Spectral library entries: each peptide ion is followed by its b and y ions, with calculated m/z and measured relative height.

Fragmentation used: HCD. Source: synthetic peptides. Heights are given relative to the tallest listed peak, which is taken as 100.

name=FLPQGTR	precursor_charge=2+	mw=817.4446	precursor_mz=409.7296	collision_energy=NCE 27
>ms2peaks
[175.119,1.0] (y1)
[261.160,9.0] (b2)
[279.653,100.0] (y5^2)
[333.188,10.0] (y3)
[336.195,2.0] (y6^2)
[461.247,12.0] (y4)
[558.299,98.0] (y5)

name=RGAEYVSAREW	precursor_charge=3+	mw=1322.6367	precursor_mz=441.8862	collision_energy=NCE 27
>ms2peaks
[205.097,2.0] (y1)
[285.167,3.0] (b3)
[324.659,4.0] (y5^2)
[374.193,1.0] (y6^2)
[382.190,2.0] (b7^2)
[414.210,40.0] (b4)
[490.241,6.0] (y3)
[495.759,2.0] (b9^2)
[560.281,3.0] (b10^2)
[561.278,17.0] (y4)
[577.273,88.0] (b5)
[648.310,100.0] (y5)
[676.341,9.0] (b6)
[747.378,7.0] (y6)

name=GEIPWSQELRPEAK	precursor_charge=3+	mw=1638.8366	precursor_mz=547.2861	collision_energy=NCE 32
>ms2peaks
[147.113,3.0] (y1)
[187.071,26.0] (b2)
[218.150,9.0] (y2)
[300.155,5.0] (b3)
[357.219,2.0] (y6^2)
[444.245,6.0] (y4)
[485.769,1.0] (y8^2)
[529.285,11.0] (y9^2)
[600.346,4.0] (y5)
[622.325,22.0] (y10^2)
[670.852,100.0] (y11^2)
[713.430,5.0] (y6)
[727.394,4.0] (y12^2)
[842.473,4.0] (y7)
[970.532,4.0] (y8)
[1057.564,22.0] (y9)
[1243.643,4.0] (y10)

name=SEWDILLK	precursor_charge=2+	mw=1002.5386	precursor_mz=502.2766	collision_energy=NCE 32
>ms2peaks
[147.113,16.0] (y1)
[217.082,56.0] (b2)
[260.197,22.0] (y2)
[373.281,21.0] (y3)
[394.239,3.0] (y6^2)
[403.161,1.0] (b3)
[486.365,21.0] (y4)
[518.188,3.0] (b4)
[601.392,33.0] (y5)
[631.272,2.0] (b5)
[787.471,100.0] (y6)
[916.514,3.0] (y7)